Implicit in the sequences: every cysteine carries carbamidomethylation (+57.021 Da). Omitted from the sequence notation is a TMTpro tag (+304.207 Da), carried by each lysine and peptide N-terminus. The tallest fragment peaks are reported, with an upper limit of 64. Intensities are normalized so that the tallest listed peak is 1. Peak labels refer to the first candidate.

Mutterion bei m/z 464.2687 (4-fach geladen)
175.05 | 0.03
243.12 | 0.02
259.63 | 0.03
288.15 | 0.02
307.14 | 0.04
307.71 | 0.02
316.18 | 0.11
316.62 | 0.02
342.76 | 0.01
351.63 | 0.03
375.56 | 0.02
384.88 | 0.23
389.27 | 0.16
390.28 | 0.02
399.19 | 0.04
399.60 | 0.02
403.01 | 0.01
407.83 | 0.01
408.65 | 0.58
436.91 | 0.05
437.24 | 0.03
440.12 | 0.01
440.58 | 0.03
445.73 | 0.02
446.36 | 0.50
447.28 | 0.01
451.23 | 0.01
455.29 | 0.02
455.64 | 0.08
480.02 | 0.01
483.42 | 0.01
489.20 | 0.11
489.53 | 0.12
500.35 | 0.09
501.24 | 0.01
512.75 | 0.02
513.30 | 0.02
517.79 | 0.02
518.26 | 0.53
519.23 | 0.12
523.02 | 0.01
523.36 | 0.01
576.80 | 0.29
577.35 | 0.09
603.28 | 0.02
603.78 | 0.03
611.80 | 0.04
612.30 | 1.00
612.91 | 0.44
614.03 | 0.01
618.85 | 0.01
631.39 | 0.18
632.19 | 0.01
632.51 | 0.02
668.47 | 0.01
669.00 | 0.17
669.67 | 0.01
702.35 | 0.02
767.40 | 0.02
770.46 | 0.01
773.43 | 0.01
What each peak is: 175.05 [y1], 389.27 [y3], 518.26 [y4], 259.63 [y4^2], 631.39 [y5], 316.18 [y5^2], 702.35 [y6], 351.63 [y6^2], 455.64 [b5^2], 512.75 [b6^2], 576.80 [b7^2], 612.30 [b8^2], 408.65 [b8^3], 669.00 [b9^2], 446.36 [b9^3], 489.53 [b10^3], 500.35 [y4-18], 390.28 [y3 isotope], 501.24 [y4-18 isotope], 519.23 [y4 isotope], 632.19 [y5 isotope]
Putative peptide: HRPTLDQALETIR
Reliability: confident, 99%
Competing matches: n/a
Calculated monoisotopic mass: 1853.0444 Da; Precursor error: +0.7 ppm; Intensity explained: 72%; Cleavages seen: 7 of 12; Species: Streptomyces formicae; Order not fixed by the main ion series: H1-L5, T11-I12

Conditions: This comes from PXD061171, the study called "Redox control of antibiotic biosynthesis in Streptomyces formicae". The sample under study is from Streptomyces formicae. Sample conditions: material: whole-cell biomass; medium: SFM agar; time: 5 days growth. The protein sample was treated with trypsin for digestion. The instrument in this experiment was Orbitrap Eclipse; ions were fragmented by CID. Fragment tolerance: 0.5 m/z.